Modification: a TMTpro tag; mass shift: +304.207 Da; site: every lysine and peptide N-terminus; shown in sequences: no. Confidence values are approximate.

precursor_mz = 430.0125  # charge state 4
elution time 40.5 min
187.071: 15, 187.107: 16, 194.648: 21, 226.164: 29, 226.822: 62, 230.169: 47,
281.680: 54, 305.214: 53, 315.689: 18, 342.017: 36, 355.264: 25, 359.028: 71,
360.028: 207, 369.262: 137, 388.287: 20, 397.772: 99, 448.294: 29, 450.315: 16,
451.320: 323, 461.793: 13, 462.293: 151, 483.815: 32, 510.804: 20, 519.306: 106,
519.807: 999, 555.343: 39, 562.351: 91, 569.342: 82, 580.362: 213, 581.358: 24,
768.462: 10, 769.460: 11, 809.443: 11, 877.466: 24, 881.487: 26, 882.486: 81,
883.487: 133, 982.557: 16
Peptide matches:
1. KGEDVEK (99%)
Chemical formula: C57[13C]21H132N12[15N]6O23; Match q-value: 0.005
Interpreted peaks:
mz,ion
451.320,y1
226.164,y1++
580.362,y2
369.262,b1++
397.772,b2++
462.293,b3++
519.807,b4++
569.342,b5++
562.351,y2-H2O
281.680,y2-H2O++
510.804,b4-H2O++
187.071,internal-GE
305.214,intact tag

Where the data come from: Digestion of the proteins employed trypsin. Instrument used: Orbitrap Fusion Lumos.